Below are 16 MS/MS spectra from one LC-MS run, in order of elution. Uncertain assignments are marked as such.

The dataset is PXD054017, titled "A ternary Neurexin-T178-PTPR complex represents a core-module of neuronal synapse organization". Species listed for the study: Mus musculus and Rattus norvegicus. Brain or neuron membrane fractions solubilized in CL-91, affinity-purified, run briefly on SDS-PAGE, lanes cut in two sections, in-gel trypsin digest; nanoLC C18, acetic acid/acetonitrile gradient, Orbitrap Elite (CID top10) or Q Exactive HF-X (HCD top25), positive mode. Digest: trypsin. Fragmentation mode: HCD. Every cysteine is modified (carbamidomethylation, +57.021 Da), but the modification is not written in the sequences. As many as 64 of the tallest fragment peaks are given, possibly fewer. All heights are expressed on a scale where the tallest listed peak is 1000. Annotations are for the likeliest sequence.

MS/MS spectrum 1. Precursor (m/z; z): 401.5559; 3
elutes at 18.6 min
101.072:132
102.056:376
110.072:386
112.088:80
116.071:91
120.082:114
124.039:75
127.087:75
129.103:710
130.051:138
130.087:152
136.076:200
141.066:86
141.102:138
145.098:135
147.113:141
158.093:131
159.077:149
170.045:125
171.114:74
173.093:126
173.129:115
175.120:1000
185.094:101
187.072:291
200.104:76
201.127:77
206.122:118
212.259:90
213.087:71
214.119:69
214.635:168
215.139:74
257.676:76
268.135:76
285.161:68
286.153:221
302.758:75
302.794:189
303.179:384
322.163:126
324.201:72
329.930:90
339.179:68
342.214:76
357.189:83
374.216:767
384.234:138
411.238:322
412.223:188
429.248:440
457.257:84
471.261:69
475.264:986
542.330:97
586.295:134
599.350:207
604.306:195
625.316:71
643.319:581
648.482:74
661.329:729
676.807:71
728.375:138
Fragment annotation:
  175.120 y(1)
  303.179 y(2)
  374.216 y(3)
  475.264 y(4)
  604.306 y(5)
  661.329 y(6)
  342.214 b(3)
  429.248 b(4)
  542.330 b(5)
  599.350 b(6)
  158.093 y(1)-NH3
  286.153 y(2)-NH3
  357.189 y(3)-NH3
  457.257 y(4)-H2O
  586.295 y(5)-H2O
  643.319 y(6)-H2O
  322.163 y(6)-H2O++
  324.201 b(3)-H2O
  411.238 b(4)-H2O
  412.223 b(4)-NH3
  206.122 b(4)-H2O++
  145.098 int(TA-CO)
  159.077 int(GE-CO)
  171.114 int(LG)
  173.093 int(TA)
  187.072 int(GE)
  200.104 int(AQ)
  214.119 int(VN)
  101.072 imm(Q)
  102.056 imm(E)
  112.088 imm(R-NH3)
Call: KVNSLGETAQR (near certain)
Mass error: +3.6 ppm | Matched intensity: 66% | Peptide ends: one end was not made by the enzyme

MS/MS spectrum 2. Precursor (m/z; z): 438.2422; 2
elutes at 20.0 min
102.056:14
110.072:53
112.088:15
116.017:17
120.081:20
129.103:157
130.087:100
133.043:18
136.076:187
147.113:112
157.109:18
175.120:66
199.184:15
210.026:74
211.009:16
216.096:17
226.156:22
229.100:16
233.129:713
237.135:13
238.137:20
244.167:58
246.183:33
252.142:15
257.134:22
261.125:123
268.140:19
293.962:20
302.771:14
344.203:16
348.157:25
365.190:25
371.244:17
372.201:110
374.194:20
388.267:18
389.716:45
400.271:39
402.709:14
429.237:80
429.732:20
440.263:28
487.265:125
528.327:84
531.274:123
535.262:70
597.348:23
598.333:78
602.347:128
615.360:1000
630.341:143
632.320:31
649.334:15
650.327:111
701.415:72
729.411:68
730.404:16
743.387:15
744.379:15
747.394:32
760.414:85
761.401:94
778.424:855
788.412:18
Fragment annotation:
  147.113 y(1)
  244.167 y(2)
  400.271 y(3)
  528.327 y(4)
  615.360 y(5)
  778.424 y(6)
  389.716 y(6)++
  261.125 b(2)
  348.157 b(3)
  632.320 b(5)
  365.190 b(6)++
  129.103 y(1)-H2O
  130.087 y(1)-NH3
  226.156 y(2)-H2O
  597.348 y(5)-H2O
  598.333 y(5)-NH3
  760.414 y(6)-H2O
  761.401 y(6)-NH3
  233.129 a(2)
  429.237 precursor-H2O++
  429.732 precursor-NH3++
  372.201 int(SQR)
  535.262 int(YSQR)
  112.088 imm(R-NH3)
  136.076 imm(Y)
Call: PYSQRPK (near certain)
Mass error: +4.3 ppm | Matched intensity: 74% | Peptide ends: one end was not made by the enzyme

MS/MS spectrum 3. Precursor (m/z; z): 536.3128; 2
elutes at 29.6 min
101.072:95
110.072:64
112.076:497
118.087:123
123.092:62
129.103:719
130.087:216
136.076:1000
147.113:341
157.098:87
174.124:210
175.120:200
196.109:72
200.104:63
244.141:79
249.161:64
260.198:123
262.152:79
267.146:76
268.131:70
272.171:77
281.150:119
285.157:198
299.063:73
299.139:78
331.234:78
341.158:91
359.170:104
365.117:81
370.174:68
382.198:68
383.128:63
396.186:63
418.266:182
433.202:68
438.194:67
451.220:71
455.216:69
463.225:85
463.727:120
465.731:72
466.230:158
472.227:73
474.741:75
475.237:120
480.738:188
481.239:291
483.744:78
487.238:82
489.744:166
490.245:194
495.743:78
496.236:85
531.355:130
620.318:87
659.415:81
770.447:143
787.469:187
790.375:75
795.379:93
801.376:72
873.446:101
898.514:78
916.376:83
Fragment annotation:
  147.113 y(1)
  260.198 y(2)
  331.234 y(3)
  418.266 y(4)
  531.355 y(5)
  659.415 y(6)
  787.469 y(7)
  157.098 b(1)
  285.157 b(2)
  130.087 y(1)-NH3
  770.447 y(7)-NH3
  898.514 y(8)-NH3
  267.146 b(2)-H2O
  268.131 b(2)-NH3
  396.186 b(3)-NH3
  129.103 a(1)
  101.072 imm(Q)
Call: (+27.99)-KQQQLSALK (likely); K(+27.99)QQQLSALK (long shot)
The site of the modification is ambiguous.

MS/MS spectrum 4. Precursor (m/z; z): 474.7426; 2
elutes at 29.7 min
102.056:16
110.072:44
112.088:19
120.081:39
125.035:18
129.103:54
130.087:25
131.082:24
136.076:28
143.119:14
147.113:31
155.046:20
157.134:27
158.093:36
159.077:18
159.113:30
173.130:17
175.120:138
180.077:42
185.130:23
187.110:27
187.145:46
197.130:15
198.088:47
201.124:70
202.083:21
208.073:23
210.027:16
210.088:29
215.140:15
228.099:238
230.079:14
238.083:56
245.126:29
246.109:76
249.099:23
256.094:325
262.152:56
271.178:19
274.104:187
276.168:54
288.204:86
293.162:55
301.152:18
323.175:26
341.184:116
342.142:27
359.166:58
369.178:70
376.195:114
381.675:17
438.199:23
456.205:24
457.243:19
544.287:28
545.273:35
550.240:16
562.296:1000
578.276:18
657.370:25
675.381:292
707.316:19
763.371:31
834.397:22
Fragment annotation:
  175.120 y(1)
  262.152 y(2)
  376.195 y(3)
  562.296 y(5)
  675.381 y(6)
  274.104 b(3)
  158.093 y(1)-NH3
  245.126 y(2)-NH3
  359.166 y(3)-NH3
  544.287 y(5)-H2O
  545.273 y(5)-NH3
  657.370 y(6)-H2O
  155.046 b(2)-H2O
  256.094 b(3)-H2O
  369.178 b(4)-H2O
  456.205 b(5)-H2O
  246.109 a(3)
  131.082 int(GT-CO)
  159.077 int(GT)
  159.113 int(SV-CO)
  173.130 int(IS-CO)
  187.110 int(SV)
  187.145 int(TI-CO)
  197.130 int(TI-H2O)
  201.124 int(IS)
  202.083 int(NS)
  215.140 int(TI)
  301.152 int(SVN)
  112.088 imm(R-NH3)
Call: (+27.99)-SGTISVNSR (very likely)
Mass error: +3.6 ppm | Matched intensity: 68%

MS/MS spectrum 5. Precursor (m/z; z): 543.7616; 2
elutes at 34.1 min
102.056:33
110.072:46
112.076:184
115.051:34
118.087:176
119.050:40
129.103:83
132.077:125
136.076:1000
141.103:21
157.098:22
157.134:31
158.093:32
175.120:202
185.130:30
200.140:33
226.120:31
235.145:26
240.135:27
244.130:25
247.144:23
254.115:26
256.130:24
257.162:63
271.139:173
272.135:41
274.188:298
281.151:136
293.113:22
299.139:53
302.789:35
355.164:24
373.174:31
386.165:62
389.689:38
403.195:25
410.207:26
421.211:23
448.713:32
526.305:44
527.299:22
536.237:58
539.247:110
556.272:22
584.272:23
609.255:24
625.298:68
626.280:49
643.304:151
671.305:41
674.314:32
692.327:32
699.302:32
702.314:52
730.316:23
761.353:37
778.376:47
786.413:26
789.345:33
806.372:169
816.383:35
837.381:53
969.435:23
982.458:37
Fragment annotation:
  118.087 y(1)
  281.151 y(2)
  816.383 y(6)
  271.139 b(2)
  386.165 b(3)
  643.304 b(5)
  806.372 b(6)
  969.435 b(7)
  254.115 b(2)-NH3
  625.298 b(5)-H2O
  626.280 b(5)-NH3
  789.345 b(6)-NH3
  115.051 a(1)
  778.376 a(6)
  244.130 int(KD)
  293.113 int(EY)
  355.164 int(DKE-H2O)
  373.174 int(DKE)
  421.211 int(KEY)
  536.237 int(DKEY)
  584.272 int(KEYY)
  102.056 imm(E)
  136.076 imm(Y)
Call: (+27.99)-NKDKEYYV (likely); NK(+27.99)DKEYYV (long shot)
The site of the modification is ambiguous.

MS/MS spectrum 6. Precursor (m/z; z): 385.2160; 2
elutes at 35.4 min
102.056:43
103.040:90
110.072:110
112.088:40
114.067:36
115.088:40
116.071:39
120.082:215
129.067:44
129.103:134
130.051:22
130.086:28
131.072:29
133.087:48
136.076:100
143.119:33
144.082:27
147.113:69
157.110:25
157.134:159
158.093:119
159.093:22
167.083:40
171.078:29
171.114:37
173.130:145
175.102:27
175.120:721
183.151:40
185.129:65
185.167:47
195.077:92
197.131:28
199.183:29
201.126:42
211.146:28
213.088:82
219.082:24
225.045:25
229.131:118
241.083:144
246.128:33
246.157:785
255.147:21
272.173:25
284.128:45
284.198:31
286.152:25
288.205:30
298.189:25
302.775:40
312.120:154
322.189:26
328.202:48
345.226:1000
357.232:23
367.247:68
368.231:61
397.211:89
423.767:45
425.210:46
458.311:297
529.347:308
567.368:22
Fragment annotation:
  175.120 y(1)
  246.157 y(2)
  345.226 y(3)
  458.311 y(4)
  529.347 y(5)
  241.083 b(2)
  312.120 b(3)
  425.210 b(4)
  157.110 y(1)-H2O
  158.093 y(1)-NH3
  229.131 y(2)-NH3
  328.202 y(3)-NH3
  213.088 a(2)
  284.128 a(3)
  397.211 a(4)
  143.119 int(VA-CO)
  157.134 int(AL-CO)
  171.114 int(VA)
  185.129 int(AL)
  284.198 int(ALV)
  102.056 imm(E)
  112.088 imm(R-NH3)
Call: Q(-17.03)EALVAR (likely)

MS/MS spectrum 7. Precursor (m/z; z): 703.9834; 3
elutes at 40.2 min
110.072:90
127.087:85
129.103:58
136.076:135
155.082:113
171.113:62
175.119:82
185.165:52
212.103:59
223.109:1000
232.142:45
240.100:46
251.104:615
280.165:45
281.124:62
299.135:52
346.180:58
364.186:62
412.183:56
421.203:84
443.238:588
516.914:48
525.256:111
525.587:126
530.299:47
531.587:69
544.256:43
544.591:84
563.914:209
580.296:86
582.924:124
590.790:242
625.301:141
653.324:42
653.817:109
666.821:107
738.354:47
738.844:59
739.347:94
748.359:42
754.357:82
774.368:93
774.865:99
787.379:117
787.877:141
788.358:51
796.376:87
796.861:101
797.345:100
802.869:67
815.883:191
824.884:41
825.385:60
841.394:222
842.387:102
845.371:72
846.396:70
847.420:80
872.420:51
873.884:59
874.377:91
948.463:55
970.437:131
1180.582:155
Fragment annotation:
  175.119 y(1)
  232.142 y(2)
  346.180 y(3)
  443.238 y(4)
  580.296 y(5)
  754.357 y(7)
  841.394 y(8)
  970.437 y(9)
  1180.582 y(11)
  590.790 y(11)++
  845.371 y(16)++
  873.884 y(17)++
  582.924 y(17)+++
  251.104 b(2)
  364.186 b(3)
  421.203 b(4)
  625.301 y(12)-H3PO4++
  796.376 y(16)-H3PO4++
  824.884 y(17)-H3PO4++
  223.109 a(2)
  127.087 int(GP-CO)
  155.082 int(GP)
  171.113 int(LG)
  212.103 int(PN)
  299.135 int(GPGS)
  110.072 imm(H)
  136.076 imm(Y)
  825.385 y(17)-H3PO4++ M+1
Call: SYLGPGSTS(+79.97)PLESSSHPNGR (very likely)
Mass error: +5.7 ppm | Matched intensity: 61% | Protein: Sodium-dependent neutral amino acid transporter SLC6A17 (Slc6a17, P31662) | Organism: Rattus norvegicus

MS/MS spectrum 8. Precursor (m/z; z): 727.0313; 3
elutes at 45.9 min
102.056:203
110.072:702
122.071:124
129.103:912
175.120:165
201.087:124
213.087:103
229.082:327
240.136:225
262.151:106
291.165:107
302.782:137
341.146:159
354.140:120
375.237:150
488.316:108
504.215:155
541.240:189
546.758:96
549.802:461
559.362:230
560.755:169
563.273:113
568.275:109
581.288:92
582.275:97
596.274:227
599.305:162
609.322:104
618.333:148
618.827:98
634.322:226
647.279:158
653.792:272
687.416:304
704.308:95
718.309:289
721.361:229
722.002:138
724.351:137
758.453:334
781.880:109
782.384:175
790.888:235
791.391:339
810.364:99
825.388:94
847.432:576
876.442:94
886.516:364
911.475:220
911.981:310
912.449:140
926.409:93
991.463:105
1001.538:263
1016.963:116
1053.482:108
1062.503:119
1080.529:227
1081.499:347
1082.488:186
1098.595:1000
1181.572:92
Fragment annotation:
  175.120 y(1)
  262.151 y(2)
  375.237 y(3)
  488.316 y(4)
  559.362 y(5)
  687.416 y(6)
  758.453 y(7)
  886.516 y(8)
  1001.538 y(9)
  1098.595 y(10)
  549.802 y(10)++
  618.333 y(11)++
  790.888 y(14)++
  847.432 y(15)++
  911.475 y(16)++
  229.082 b(2)
  599.305 b(5)
  1081.499 b(9)
  541.240 b(9)++
  647.279 b(11)++
  609.322 y(11)-H2O++
  781.880 y(14)-H2O++
  782.384 y(14)-NH3++
  581.288 b(5)-H2O
  582.275 b(5)-NH3
  926.409 b(8)-H2O
  201.087 a(2)
  1053.482 a(9)
  721.361 precursor-NH3+++
  213.087 int(PD)
  341.146 int(PDQ)
  354.140 int(SEH)
  102.056 imm(E)
  110.072 imm(H)
  791.391 y(14)++ M+1
  911.981 y(16)++ M+1
Call: (+27.99)-EAEKLESEHPDQAQAILSR (likely)

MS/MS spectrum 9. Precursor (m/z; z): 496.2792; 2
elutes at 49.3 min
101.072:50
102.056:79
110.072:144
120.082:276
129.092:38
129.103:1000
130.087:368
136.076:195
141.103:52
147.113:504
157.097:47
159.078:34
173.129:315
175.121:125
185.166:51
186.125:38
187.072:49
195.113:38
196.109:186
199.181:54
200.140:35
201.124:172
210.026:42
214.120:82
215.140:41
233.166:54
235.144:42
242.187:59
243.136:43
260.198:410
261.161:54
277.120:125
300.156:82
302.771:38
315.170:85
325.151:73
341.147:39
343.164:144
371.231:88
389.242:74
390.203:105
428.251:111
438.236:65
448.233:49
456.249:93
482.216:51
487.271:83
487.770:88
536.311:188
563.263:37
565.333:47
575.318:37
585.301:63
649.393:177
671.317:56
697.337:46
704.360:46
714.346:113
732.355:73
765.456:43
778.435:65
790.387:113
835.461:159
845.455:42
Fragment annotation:
  147.113 y(1)
  260.198 y(2)
  389.242 y(3)
  536.311 y(4)
  649.393 y(5)
  778.435 y(6)
  835.461 y(7)
  157.097 b(1)
  214.120 b(2)
  343.164 b(3)
  456.249 b(4)
  732.355 b(6)
  130.087 y(1)-NH3
  242.187 y(2)-H2O
  371.231 y(3)-H2O
  196.109 b(2)-H2O
  325.151 b(3)-H2O
  438.236 b(4)-H2O
  585.301 b(5)-H2O
  714.346 b(6)-H2O
  129.103 a(1)
  186.125 a(2)
  315.170 a(3)
  428.251 a(4)
  704.360 a(6)
  487.271 precursor-H2O++
  487.770 precursor-NH3++
  159.078 int(GE-CO)
  187.072 int(GE)
  215.140 int(EI-CO)
  233.166 int(IF-CO)
  243.136 int(EI)
  261.161 int(IF)
  277.120 int(FE)
  300.156 int(GEI)
  390.203 int(EIF)
  102.056 imm(E)
  120.082 imm(F)
Call: (+27.99)-KGEIFELK (very likely)
Mass error: +5.3 ppm | Matched intensity: 74%

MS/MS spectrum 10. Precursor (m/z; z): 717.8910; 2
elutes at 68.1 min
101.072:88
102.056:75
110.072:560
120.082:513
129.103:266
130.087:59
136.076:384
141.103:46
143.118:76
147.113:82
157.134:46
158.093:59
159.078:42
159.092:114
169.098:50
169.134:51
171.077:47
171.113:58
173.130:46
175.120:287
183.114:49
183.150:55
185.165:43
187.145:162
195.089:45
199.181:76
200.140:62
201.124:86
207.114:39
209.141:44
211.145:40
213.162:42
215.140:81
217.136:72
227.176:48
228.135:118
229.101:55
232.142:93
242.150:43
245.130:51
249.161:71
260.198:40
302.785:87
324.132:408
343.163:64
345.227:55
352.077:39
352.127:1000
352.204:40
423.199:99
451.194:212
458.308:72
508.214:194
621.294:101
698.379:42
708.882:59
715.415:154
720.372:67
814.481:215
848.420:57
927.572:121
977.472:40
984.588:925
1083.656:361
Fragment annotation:
  175.120 y(1)
  232.142 y(2)
  345.227 y(3)
  458.308 y(4)
  715.415 y(6)
  814.481 y(7)
  927.572 y(8)
  984.588 y(9)
  1083.656 y(10)
  352.127 b(3)
  451.194 b(4)
  508.214 b(5)
  621.294 b(6)
  720.372 b(7)
  848.420 b(8)
  977.472 b(9)
  158.093 y(1)-NH3
  698.379 y(6)-NH3
  324.132 a(3)
  423.199 a(4)
  708.882 precursor-H2O++
  143.118 int(GL-CO)
  171.113 int(GL)
  185.165 int(LV-CO)
  195.089 int(GH)
  199.181 int(LL-CO)
  200.140 int(VQ-CO)
  213.162 int(LV)
  227.176 int(LL)
  228.135 int(VQ)
  101.072 imm(Q)
  102.056 imm(E)
  110.072 imm(H)
Call: (+27.99)-EGHVGLVQELLGR (very likely)
Mass error: +3.3 ppm | Matched intensity: 67%

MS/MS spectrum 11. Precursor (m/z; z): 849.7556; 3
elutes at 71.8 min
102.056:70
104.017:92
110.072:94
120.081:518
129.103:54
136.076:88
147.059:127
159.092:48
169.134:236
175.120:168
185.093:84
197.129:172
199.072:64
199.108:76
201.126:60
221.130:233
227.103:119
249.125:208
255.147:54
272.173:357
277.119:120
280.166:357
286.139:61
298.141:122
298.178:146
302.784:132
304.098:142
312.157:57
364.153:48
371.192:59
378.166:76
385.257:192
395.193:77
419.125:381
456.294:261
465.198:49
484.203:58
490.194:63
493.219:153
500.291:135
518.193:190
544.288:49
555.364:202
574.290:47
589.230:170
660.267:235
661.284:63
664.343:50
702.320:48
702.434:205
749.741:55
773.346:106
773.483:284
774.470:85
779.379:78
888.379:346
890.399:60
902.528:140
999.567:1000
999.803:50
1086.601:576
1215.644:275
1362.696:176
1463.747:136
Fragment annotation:
  175.120 y(1)
  272.173 y(2)
  385.257 y(3)
  456.294 y(4)
  555.364 y(5)
  702.434 y(6)
  999.567 y(9)
  500.291 y(9)++
  1086.601 y(10)
  1215.644 y(11)
  1463.747 y(13)
  304.098 b(2)
  419.125 b(3)
  518.193 b(4)
  589.230 b(5)
  660.267 b(6)
  773.346 b(7)
  888.379 b(8)
  255.147 y(2)-NH3
  169.134 int(PV-CO)
  185.093 int(SP)
  197.129 int(PV)
  199.108 int(PE-CO)
  201.126 int(VT)
  221.130 int(TF-CO)
  227.103 int(PE)
  249.125 int(TF)
  277.119 int(FE)
  280.166 int(PVT-H2O)
  286.139 int(DVA)
  298.141 int(PEA)
  298.178 int(PVT)
  312.157 int(DPV)
  364.153 int(FES)
  371.192 int(AALD)
  378.166 int(TFE)
  465.198 int(TFES)
  574.290 int(PVTFE)
  102.056 imm(E)
  120.081 imm(F)
Call: CE(+14.02)DVAALDPVTFESPEAFVALPR (very likely)
Mass error: +3.4 ppm | Matched intensity: 79%

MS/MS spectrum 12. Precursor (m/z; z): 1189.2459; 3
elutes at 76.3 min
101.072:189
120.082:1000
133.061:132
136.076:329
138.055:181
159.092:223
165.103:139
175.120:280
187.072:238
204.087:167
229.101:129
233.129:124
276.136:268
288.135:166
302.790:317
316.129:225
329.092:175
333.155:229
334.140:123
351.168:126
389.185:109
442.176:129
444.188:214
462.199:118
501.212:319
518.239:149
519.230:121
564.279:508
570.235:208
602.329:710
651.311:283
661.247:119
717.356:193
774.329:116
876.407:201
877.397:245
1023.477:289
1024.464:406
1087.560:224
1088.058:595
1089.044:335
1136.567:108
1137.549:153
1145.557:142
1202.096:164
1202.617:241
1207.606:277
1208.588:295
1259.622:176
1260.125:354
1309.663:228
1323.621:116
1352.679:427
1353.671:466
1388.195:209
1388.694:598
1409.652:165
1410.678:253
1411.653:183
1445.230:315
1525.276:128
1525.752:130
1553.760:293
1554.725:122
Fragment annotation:
  175.120 y(1)
  602.329 y(5)
  717.356 y(6)
  877.397 y(7)
  1024.464 y(8)
  1137.549 y(9)
  1208.588 y(10)
  1323.621 y(11)
  876.407 y(15)++
  1088.058 y(19)++
  187.072 b(2)
  334.140 b(3)
  462.199 b(4)
  519.230 b(5)
  1136.567 y(20)-NH3++
  316.129 b(3)-H2O
  444.188 b(4)-H2O
  501.212 b(5)-H2O
  661.247 b(6)-H2O
  774.329 b(7)-H2O
  101.072 imm(Q)
  120.082 imm(F)
Call: EGFQGCLASVDLNGRLPDLISDALFCN(+0.98)GQIER (very likely)
Mass error: +5.1 ppm | Matched intensity: 38%

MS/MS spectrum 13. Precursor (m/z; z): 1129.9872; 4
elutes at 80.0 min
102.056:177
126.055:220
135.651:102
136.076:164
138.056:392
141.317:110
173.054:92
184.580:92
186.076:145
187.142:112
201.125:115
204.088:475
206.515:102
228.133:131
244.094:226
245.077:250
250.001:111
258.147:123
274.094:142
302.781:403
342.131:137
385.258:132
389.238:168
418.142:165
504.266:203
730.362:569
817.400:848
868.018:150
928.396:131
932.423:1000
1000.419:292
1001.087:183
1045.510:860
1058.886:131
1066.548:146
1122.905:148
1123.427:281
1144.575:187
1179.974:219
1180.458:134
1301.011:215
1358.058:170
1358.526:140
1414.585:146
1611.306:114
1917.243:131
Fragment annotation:
  389.238 y(3)
  504.266 y(4)
  730.362 y(6)
  817.400 y(7)
  932.423 y(8)
  1045.510 y(9)
  1144.575 y(10)
  1122.905 b(18)++
  1301.011 b(21)++
  1414.585 b(36)+++
  258.147 y(2)-H2O
  173.054 int(N(+0.98)G)
  228.133 int(LN)
  244.094 int(NE)
  245.077 int(EN(+0.98))
  342.131 int(PED)
  418.142 int(NGMD)
  102.056 imm(E)
  136.076 imm(Y)
Call: SEN(+0.98)GDSWKEHFCEYTEDELNEILNGMDEVLDSPEDLEK (toss-up)

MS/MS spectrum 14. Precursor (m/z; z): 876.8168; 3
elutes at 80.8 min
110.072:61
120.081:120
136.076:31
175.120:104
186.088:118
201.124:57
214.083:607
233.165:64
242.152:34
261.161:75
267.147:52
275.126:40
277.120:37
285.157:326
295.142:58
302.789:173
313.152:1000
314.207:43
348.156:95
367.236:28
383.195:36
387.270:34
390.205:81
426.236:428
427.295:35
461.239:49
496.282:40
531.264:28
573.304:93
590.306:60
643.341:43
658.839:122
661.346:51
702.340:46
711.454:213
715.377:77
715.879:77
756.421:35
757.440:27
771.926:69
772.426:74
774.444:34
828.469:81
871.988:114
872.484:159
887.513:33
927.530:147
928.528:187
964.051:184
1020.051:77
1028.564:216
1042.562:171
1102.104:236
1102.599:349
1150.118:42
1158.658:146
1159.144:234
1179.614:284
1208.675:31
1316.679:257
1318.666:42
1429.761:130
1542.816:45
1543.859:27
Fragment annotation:
  175.120 y(1)
  387.270 y(3)
  711.454 y(6)
  927.530 y(8)
  1042.562 y(9)
  1179.614 y(10)
  590.306 y(10)++
  1316.679 y(11)
  658.839 y(11)++
  1429.761 y(12)
  715.377 y(12)++
  771.926 y(13)++
  828.469 y(14)++
  871.988 y(15)++
  928.528 y(16)++
  964.051 y(17)++
  1028.564 y(18)++
  1102.104 y(19)++
  1158.658 y(20)++
  214.083 b(2)
  313.152 b(3)
  426.236 b(4)
  573.304 b(5)
  702.340 b(6)
  1020.051 y(18)-NH3++
  1150.118 y(20)-NH3++
  295.142 b(3)-H2O
  186.088 a(2)
  285.157 a(3)
  201.124 int(IS)
  233.165 int(LF-CO)
  261.161 int(LF)
  275.126 int(HH)
  277.120 int(FE)
  314.207 int(ISL)
  348.156 int(FEA)
  390.205 int(LFE)
  427.295 int(ISLI)
  461.239 int(LFEA)
  110.072 imm(H)
  120.081 imm(F)
  715.879 y(12)++ M+1
  772.426 y(13)++ M+1
  872.484 y(15)++ M+1
  1102.599 y(19)++ M+1
Call: (+27.99)-NAVLFEAISLIIHHDSEPNLLVR (very likely)
Mass error: +8.1 ppm | Matched intensity: 87%

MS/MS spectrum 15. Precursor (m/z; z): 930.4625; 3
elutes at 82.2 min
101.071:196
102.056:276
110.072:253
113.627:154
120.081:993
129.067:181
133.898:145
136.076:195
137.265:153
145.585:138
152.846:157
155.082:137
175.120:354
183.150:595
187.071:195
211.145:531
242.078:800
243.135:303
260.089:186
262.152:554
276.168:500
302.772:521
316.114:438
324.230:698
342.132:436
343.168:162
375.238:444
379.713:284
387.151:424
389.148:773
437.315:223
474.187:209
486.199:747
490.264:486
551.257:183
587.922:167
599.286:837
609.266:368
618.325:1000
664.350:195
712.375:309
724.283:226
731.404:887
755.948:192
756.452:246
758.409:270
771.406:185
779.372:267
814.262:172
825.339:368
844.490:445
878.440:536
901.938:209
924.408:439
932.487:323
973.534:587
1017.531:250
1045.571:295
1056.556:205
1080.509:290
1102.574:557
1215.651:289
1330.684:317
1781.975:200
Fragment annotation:
  175.120 y(1)
  276.168 y(2)
  609.266 y(5)
  724.283 y(6)
  825.339 y(7)
  924.408 y(8)
  1080.509 y(10)
  187.071 b(2)
  316.114 b(3)
  387.151 b(4)
  474.187 b(5)
  102.056 a(1)
  101.071 imm(Q)
  136.076 imm(Y)
Call: (+27.99)-TGEASQYYILLILTDGVVTDMSDTR (very likely)
Mass error: +6.4 ppm | Matched intensity: 19%

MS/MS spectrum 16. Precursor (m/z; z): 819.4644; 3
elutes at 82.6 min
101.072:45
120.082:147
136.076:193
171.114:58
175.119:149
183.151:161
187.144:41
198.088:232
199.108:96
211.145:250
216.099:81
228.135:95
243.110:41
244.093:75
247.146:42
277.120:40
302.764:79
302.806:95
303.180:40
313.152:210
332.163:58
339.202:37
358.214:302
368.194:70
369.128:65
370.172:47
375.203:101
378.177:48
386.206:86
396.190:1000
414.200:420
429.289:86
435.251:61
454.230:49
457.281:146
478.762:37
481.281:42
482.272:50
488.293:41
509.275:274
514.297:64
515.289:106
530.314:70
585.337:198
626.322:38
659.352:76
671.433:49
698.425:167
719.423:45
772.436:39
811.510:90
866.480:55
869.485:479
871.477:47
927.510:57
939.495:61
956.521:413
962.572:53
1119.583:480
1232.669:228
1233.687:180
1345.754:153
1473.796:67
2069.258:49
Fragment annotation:
  175.119 y(1)
  303.180 y(2)
  530.314 y(4)
  659.352 y(5)
  772.436 y(6)
  869.485 y(7)
  435.251 y(7)++
  956.521 y(8)
  478.762 y(8)++
  1119.583 y(9)
  1232.669 y(10)
  1345.754 y(11)
  1473.796 y(12)
  199.108 b(2)
  313.152 b(3)
  414.200 b(4)
  939.495 y(8)-NH3
  396.190 b(4)-H2O
  509.275 b(5)-H2O
  719.423 b(7)-H2O
  866.480 b(8)-H2O
  171.114 a(2)
  386.206 a(4)
  183.151 int(IP-CO)
  198.088 int(NT-H2O)
  211.145 int(IP)
  216.099 int(NT)
  228.135 int(LN)
  244.093 int(EN)
  247.146 int(FV)
  358.214 int(PLF)
  375.203 int(FVQ)
  454.230 int(PIEN)
  457.281 int(PLFV)
  488.293 int(LFVQ)
  698.425 int(PLFVQL)
  101.072 imm(Q)
  120.082 imm(F)
  136.076 imm(Y)
Call: (+27.99)-GLNTIPLFVQLLYSPIENIQR (very likely)
Mass error: +9.7 ppm | Matched intensity: 80%